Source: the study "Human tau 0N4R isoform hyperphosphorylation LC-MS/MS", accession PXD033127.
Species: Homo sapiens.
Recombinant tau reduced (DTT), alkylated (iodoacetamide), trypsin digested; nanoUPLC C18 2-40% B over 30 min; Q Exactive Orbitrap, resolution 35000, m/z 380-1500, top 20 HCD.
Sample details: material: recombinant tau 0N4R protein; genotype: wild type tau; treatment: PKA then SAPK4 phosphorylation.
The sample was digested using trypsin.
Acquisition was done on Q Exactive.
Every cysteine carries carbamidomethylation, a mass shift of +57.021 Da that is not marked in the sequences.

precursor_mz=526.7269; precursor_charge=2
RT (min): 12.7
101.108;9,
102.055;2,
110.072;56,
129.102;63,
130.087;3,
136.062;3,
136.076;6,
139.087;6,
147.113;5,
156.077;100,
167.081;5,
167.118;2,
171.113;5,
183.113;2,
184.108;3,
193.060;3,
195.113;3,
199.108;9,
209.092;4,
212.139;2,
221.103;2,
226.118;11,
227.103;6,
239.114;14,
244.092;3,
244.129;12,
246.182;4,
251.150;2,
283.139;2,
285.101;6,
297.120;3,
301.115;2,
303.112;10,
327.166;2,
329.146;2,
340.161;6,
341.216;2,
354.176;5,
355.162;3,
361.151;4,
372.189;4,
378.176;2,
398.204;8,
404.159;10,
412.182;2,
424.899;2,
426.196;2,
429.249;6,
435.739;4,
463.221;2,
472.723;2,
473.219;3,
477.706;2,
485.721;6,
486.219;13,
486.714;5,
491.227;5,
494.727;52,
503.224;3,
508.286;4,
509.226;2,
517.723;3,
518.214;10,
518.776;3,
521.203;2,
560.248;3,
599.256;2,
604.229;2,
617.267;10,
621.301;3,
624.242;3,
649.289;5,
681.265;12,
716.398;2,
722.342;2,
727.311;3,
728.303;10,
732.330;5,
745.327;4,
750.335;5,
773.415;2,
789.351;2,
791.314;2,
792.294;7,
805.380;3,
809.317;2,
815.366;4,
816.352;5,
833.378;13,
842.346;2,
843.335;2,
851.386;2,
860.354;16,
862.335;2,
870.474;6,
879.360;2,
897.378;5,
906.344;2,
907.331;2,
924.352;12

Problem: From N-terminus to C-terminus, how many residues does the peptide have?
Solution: The peptide is 9 residues long.

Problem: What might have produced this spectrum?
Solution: KDQGGYTM(ox)H, probability 0.99

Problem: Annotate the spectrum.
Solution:
- 101.108: a1
- 110.072: imm H
- 136.076: imm Y
- 156.077: y1
- 226.118: b2-H2O
- 227.103: b2-NH3
- 239.114: y2-CH4SO
- 244.092: DQ internal
- 244.129: b2
- 285.101: y2-H2O
- 301.115: DQG internal
- 303.112: y2
- 340.161: y3-CH4SO
- 354.176: b3-H2O
- 355.162: b3-NH3
- 372.189: b3
- 404.159: y3
- 412.182: b4-NH3
- 494.727: precursor-CH4SO++
- 503.224: y4-CH4SO
- 517.723: precursor-H2O++
- 518.214: precursor-NH3++
- 560.248: y5-CH4SO
- 617.267: y6-CH4SO
- 621.301: a6
- 624.242: y5
- 649.289: b6
- 681.265: y6
- 722.342: a7
- 732.330: b7-H2O
- 745.327: y7-CH4SO
- 750.335: b7
- 791.314: y7-H2O
- 792.294: y7-NH3
- 809.317: y7
- 833.378: b8-CH4SO
- 860.354: y8-CH4SO
- 879.360: b8-H2O
- 897.378: b8
- 906.344: y8-H2O
- 907.331: y8-NH3
- 924.352: y8

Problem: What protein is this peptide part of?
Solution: Microtubule-associated protein tau (MAPT, P10636), residues 24 to 32.

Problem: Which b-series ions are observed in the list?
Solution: b2, b3, b6, b7 and b8.

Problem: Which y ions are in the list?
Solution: y1, y2, y3, y5, y6, y7 and y8.